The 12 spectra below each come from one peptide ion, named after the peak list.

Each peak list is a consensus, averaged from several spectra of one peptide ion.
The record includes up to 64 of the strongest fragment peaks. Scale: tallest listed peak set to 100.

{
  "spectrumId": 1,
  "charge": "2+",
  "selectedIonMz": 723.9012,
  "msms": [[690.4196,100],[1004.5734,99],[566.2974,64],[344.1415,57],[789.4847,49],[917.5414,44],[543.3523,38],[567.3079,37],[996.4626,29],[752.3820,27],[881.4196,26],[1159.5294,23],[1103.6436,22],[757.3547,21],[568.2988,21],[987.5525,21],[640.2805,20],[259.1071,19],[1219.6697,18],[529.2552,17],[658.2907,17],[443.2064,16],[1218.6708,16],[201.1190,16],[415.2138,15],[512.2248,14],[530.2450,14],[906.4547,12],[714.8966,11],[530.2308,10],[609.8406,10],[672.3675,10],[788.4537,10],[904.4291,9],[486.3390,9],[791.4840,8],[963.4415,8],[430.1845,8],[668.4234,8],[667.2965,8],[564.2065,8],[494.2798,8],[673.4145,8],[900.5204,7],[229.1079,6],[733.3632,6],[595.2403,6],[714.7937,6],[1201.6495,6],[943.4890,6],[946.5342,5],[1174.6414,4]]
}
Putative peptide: DIDVSQVFGLVVR (99%)
Modifications: none
Fragment ions:
* 201.1190 = a2
* 344.1415 = b3
* 415.2138 = a4
* 430.1845 = int. DVSQ
* 443.2064 = b4
* 486.3390 = y4
* 494.2798 = y9-NH3 2+
* 512.2248 = b5-H2O
* 530.2450 = b5
* 543.3523 = y5
* 609.8406 = y11 2+
* 640.2805 = b6-H2O
* 658.2907 = b6
* 690.4196 = y6
* 714.8966 = precursor-H2O 2+
* 757.3547 = b7
* 789.4847 = y7
* 900.5204 = y8-NH3
* 904.4291 = b8
* 917.5414 = y8
* 987.5525 = y9-NH3
* 1004.5734 = y9
* 1103.6436 = y10
* 1201.6495 = y11-NH3
* 1218.6708 = y11
* 1219.6697 = y11 M+1

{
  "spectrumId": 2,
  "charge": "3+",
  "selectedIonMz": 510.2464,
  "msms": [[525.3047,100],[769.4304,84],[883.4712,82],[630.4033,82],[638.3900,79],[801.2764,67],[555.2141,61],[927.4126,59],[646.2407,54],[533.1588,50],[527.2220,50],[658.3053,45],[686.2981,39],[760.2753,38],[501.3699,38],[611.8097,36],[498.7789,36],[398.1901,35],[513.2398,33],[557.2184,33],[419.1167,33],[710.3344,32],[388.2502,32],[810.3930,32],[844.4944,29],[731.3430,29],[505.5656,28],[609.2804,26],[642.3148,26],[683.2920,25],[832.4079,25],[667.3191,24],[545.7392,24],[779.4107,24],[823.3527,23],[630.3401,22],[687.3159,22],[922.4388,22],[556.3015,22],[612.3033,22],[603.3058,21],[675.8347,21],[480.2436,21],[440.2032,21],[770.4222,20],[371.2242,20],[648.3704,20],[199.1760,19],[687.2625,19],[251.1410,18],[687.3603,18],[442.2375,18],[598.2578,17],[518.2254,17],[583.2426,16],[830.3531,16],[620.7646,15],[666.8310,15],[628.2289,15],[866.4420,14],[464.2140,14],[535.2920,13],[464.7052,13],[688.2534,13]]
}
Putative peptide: C(+57.02)EENLNMLHQLK (99%)
Modifications: carbamidomethylation on C1
Fragment ions:
* 371.2242 = y3-NH3
* 388.2502 = y3
* 419.1167 = b3
* 442.2375 = y7 2+
* 498.7789 = y8 2+
* 525.3047 = y4
* 533.1588 = b4
* 611.8097 = y10-NH3 2+
* 612.3033 = y10-NH3 2+ M+1
* 628.2289 = b5-H2O
* 638.3900 = y5
* 646.2407 = b5
* 675.8347 = y11-H2O 2+
* 683.2920 = b11-NH3 2+
* 760.2753 = b6
* 769.4304 = y6
* 770.4222 = y6 M+1
* 866.4420 = y7-NH3
* 883.4712 = y7

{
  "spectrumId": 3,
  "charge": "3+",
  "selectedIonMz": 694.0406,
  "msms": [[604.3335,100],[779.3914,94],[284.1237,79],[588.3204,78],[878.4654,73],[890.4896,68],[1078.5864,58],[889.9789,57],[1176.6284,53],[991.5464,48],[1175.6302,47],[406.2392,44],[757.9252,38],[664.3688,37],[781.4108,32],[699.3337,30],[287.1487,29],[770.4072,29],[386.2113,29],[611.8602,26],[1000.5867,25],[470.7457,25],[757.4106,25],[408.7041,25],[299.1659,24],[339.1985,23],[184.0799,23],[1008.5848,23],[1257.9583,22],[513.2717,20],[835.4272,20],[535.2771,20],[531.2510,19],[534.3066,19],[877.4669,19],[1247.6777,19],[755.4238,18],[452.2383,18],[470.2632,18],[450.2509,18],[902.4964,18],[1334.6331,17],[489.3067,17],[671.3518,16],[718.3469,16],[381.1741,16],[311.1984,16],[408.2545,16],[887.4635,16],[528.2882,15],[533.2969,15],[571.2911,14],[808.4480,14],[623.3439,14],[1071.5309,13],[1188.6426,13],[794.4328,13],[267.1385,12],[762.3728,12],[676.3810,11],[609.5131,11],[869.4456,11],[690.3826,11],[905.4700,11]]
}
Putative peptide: (+42.01)-ASTPPAPAVAPSLVDTLFQR (90%)
Modifications: acetylation on the N-terminus
Fragment ions:
* 284.1237 = b3-H2O
* 339.1985 = int. APAV
* 381.1741 = b4-H2O
* 450.2509 = y3
* 533.2969 = int. PPAPAV
* 588.3204 = y10 2+
* 664.3688 = y5
* 757.4106 = y14 2+
* 757.9252 = y14 2+ M+1
* 762.3728 = y6-NH3
* 779.3914 = y6
* 877.4669 = a10
* 878.4654 = y7
* 887.4635 = b10-H2O
* 889.9789 = y17 2+
* 890.4896 = y17 2+ M+1
* 905.4700 = b10
* 991.5464 = y8
* 1071.5309 = b12-H2O
* 1078.5864 = y9
* 1175.6302 = y10
* 1176.6284 = y10 M+1

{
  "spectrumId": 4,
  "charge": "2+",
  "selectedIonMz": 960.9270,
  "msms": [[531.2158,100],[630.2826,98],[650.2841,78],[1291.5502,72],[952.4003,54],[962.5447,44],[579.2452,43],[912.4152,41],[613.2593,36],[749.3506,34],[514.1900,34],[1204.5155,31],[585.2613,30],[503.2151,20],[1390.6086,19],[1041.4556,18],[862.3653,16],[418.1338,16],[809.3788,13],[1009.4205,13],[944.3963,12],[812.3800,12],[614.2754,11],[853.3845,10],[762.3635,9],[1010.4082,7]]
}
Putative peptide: DGMNLVSYEYVAC(+57.02)QGSK (99%)
Modifications: carbamidomethylation on C13
Fragment ions:
* 418.1338 = b4
* 503.2151 = a5
* 514.1900 = b5-NH3
* 531.2158 = b5
* 579.2452 = y5
* 613.2593 = b6-NH3
* 630.2826 = b6
* 650.2841 = y6
* 749.3506 = y7
* 809.3788 = y14 2+
* 862.3653 = b8-H2O
* 912.4152 = y8
* 952.4003 = precursor-NH3 2+
* 1009.4205 = b9
* 1010.4082 = b9 M+1
* 1041.4556 = y9
* 1204.5155 = y10
* 1291.5502 = y11
* 1390.6086 = y12

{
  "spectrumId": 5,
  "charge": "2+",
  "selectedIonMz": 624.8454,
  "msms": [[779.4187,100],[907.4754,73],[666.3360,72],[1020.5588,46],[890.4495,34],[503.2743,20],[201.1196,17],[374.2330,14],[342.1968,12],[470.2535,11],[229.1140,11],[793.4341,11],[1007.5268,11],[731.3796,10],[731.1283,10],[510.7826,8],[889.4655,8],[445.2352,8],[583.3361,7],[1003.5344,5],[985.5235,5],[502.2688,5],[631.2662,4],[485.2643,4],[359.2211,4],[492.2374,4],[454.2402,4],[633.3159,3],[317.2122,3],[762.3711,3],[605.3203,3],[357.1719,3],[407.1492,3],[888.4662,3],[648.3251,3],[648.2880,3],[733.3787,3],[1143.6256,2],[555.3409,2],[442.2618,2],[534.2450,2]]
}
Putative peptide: DILQLYEGGIK (99%)
Modifications: none
Fragment ions:
* 201.1196 = a2
* 229.1140 = b2
* 317.2122 = y3
* 342.1968 = b3
* 357.1719 = int. EGGI
* 374.2330 = y4
* 407.1492 = int. YEGG
* 442.2618 = a4
* 445.2352 = y8-H2O 2+
* 454.2402 = y8 2+
* 470.2535 = b4
* 485.2643 = y5-H2O
* 502.2688 = y9-NH3 2+
* 503.2743 = y5
* 510.7826 = y9 2+
* 534.2450 = int. QLYE
* 555.3409 = a5
* 583.3361 = b5
* 648.3251 = y6-H2O
* 666.3360 = y6
* 779.4187 = y7
* 889.4655 = y8-H2O
* 890.4495 = y8-NH3
* 907.4754 = y8
* 1003.5344 = y9-NH3
* 1020.5588 = y9

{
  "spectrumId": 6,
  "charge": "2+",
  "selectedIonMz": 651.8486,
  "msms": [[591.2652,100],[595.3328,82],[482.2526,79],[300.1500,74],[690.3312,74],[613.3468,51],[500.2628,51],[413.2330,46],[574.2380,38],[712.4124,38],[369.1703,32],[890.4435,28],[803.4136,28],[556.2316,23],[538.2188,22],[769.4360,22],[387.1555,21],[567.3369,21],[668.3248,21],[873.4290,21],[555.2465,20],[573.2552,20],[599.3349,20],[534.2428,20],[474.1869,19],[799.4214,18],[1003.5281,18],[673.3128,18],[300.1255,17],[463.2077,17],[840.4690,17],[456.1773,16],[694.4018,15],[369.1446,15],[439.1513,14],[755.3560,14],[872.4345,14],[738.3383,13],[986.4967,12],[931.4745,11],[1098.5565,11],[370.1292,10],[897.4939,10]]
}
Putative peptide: DALLSLVGAGNSSV (99%)
Modifications: none
Fragment ions:
* 300.1255 = int. GAGN
* 300.1500 = b3
* 413.2330 = b4
* 463.2077 = y5
* 482.2526 = b5-H2O
* 500.2628 = b5
* 534.2428 = y6
* 573.2552 = y7-H2O
* 574.2380 = y7-NH3
* 591.2652 = y7
* 595.3328 = b6-H2O
* 613.3468 = b6
* 690.3312 = y8
* 694.4018 = b7-H2O
* 712.4124 = b7
* 769.4360 = b8
* 803.4136 = y9
* 840.4690 = b9
* 872.4345 = y10-H2O
* 890.4435 = y10
* 897.4939 = b10
* 986.4967 = y11-NH3
* 1003.5281 = y11
* 1098.5565 = b12

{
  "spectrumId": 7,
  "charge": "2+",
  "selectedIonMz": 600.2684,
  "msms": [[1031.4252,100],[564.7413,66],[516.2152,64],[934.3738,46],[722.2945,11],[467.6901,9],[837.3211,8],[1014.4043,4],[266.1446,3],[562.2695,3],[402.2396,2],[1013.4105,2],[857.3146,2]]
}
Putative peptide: APPPDC(+57.02)C(+57.02)GGLR (99%)
Modifications: carbamidomethylation on C6 and carbamidomethylation on C7
Fragment ions:
* 266.1446 = b3
* 402.2396 = y4
* 467.6901 = y8 2+
* 516.2152 = y9 2+
* 562.2695 = y5
* 564.7413 = y10 2+
* 722.2945 = y6
* 837.3211 = y7
* 934.3738 = y8
* 1013.4105 = y9-H2O
* 1014.4043 = y9-NH3
* 1031.4252 = y9

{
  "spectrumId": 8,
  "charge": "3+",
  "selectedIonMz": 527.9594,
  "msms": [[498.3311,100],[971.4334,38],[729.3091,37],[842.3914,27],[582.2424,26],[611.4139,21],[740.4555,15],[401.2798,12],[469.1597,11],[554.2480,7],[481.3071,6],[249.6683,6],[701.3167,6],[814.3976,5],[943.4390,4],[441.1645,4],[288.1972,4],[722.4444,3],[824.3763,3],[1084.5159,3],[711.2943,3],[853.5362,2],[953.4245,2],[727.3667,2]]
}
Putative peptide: DTDHLFLELPLLR (99%)
Modifications: none
Fragment ions:
* 249.6683 = y4 2+
* 288.1972 = y2
* 401.2798 = y3
* 441.1645 = a4
* 469.1597 = b4
* 481.3071 = y4-NH3
* 498.3311 = y4
* 554.2480 = a5
* 582.2424 = b5
* 611.4139 = y5
* 701.3167 = a6
* 711.2943 = b6-H2O
* 722.4444 = y6-H2O
* 729.3091 = b6
* 740.4555 = y6
* 814.3976 = a7
* 824.3763 = b7-H2O
* 842.3914 = b7
* 853.5362 = y7
* 943.4390 = a8
* 953.4245 = b8-H2O
* 971.4334 = b8
* 1084.5159 = b9

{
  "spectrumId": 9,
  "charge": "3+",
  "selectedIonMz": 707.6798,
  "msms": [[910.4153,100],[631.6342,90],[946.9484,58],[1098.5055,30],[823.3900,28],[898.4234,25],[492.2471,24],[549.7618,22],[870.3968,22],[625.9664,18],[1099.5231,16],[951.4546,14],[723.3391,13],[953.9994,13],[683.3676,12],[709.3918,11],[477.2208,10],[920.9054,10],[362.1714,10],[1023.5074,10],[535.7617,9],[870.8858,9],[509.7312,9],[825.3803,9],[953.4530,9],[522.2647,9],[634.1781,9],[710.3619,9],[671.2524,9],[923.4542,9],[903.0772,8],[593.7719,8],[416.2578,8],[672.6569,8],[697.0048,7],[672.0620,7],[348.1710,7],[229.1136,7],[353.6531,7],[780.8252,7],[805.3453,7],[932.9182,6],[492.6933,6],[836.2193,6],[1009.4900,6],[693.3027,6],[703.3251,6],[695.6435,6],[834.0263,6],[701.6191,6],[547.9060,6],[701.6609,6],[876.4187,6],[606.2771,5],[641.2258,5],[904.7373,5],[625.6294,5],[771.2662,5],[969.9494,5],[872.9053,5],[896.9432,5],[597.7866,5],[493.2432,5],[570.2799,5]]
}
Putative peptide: DLPPRDEQFISDYEQLR (90%)
Modifications: none
Fragment ions:
* 229.1136 = b2
* 416.2578 = y3
* 549.7618 = b9 2+
* 597.7866 = b10-NH3 2+
* 631.6342 = y15 3+
* 701.6609 = precursor-H2O 3+
* 723.3391 = int. PPRDEQ
* 823.3900 = b7
* 898.4234 = y14 2+
* 910.4153 = y7
* 923.4542 = a8
* 946.9484 = y15 2+
* 951.4546 = b8
* 1023.5074 = y8
* 1098.5055 = b9
* 1099.5231 = b9 M+1

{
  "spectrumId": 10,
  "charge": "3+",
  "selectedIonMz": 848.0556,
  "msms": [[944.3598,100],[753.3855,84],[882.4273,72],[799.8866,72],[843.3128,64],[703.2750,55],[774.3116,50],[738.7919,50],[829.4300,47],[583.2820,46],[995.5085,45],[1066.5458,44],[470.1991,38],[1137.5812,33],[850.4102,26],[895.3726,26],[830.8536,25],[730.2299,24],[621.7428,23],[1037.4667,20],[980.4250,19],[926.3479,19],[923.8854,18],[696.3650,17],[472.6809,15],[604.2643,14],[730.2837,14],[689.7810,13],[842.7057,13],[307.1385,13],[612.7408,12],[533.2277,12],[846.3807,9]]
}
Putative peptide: C(+57.02)SHGGC(+57.02)AITPSNYAALEGILYC(+57.02)K (99%)
Modifications: carbamidomethylation on C1, carbamidomethylation on C6 and carbamidomethylation on C22
Fragment ions:
* 307.1385 = y2
* 470.1991 = y3
* 472.6809 = b9 2+
* 533.2277 = int. PSNYA
* 583.2820 = y4
* 604.2643 = int. PSNYAA
* 612.7408 = b12-H2O 2+
* 621.7428 = b12 2+
* 696.3650 = y5
* 703.2750 = b13 2+
* 730.2299 = b7
* 730.2837 = b14-NH3 2+
* 738.7919 = b14 2+
* 753.3855 = y6
* 774.3116 = b15 2+
* 799.8866 = y14 2+
* 830.8536 = b16 2+
* 843.3128 = b8
* 850.4102 = y15 2+
* 882.4273 = y7
* 895.3726 = b17 2+
* 923.8854 = b18 2+
* 926.3479 = b9-H2O
* 944.3598 = b9
* 980.4250 = b19 2+
* 995.5085 = y8
* 1066.5458 = y9
* 1137.5812 = y10

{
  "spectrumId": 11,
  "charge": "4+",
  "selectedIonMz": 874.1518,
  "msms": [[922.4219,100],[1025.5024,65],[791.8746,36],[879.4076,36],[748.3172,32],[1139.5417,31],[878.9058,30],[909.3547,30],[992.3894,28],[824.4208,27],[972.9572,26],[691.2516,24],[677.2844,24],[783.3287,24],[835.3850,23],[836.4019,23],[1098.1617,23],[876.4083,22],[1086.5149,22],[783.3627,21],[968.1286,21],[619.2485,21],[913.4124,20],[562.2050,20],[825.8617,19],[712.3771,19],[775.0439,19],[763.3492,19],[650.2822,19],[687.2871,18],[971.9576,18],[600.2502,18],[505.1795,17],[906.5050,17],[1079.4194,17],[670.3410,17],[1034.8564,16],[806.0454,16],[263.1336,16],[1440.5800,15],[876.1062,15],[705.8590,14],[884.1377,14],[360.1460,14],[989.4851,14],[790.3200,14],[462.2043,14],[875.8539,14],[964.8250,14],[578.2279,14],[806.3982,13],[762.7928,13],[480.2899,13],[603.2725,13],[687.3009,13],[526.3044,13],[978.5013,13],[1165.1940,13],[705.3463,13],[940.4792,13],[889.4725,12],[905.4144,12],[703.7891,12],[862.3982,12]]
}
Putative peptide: AMPTEFAEDSPFDLVSSSGDATVNPSEWTIHR (99%)
Modifications: none
Fragment ions:
* 360.1460 = int. PFD
* 526.3044 = y4
* 670.3410 = y11 2+
* 677.2844 = b6
* 705.8590 = y12 2+
* 712.3771 = y5
* 748.3172 = b7
* 763.3492 = y13 2+
* 783.3627 = y14-NH3 2+
* 791.8746 = y14 2+
* 835.3850 = y15 2+
* 878.9058 = y16 2+
* 879.4076 = y16 2+ M+1
* 913.4124 = y17-H2O 2+
* 922.4219 = y17 2+
* 971.9576 = y18 2+
* 992.3894 = b9
* 1025.5024 = y8
* 1079.4194 = b10
* 1139.5417 = y9
* 1165.1940 = precursor 3+

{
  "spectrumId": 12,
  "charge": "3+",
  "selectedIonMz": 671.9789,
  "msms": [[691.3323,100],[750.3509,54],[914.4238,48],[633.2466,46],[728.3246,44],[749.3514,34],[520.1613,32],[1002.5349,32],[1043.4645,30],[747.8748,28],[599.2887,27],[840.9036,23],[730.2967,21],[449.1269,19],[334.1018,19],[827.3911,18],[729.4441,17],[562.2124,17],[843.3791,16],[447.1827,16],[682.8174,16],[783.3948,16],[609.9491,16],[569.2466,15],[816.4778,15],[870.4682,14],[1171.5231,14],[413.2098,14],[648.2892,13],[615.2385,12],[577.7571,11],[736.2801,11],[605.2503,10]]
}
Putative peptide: ADM(+15.99)DALPLQESVEWEHK (99%)
Modifications: oxidation on M3
Fragment ions:
* 334.1018 = b3
* 413.2098 = y3
* 447.1827 = int. M(+15.99)DAL
* 449.1269 = b4
* 520.1613 = b5
* 569.2466 = b6-CH4SO
* 577.7571 = y9-NH3 2+
* 599.2887 = y4
* 605.2503 = a6
* 609.9491 = y15 3+
* 615.2385 = b6-H2O
* 633.2466 = b6
* 648.2892 = y16 3+
* 682.8174 = y11-NH3 2+
* 691.3323 = y11 2+
* 728.3246 = y5
* 730.2967 = b7
* 747.8748 = y12 2+
* 783.3948 = y13 2+
* 827.3911 = y6
* 840.9036 = y14 2+
* 843.3791 = b8
* 914.4238 = y7
* 1043.4645 = y8
* 1171.5231 = y9

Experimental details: Source species: Zea mays. Fragmentation = CID.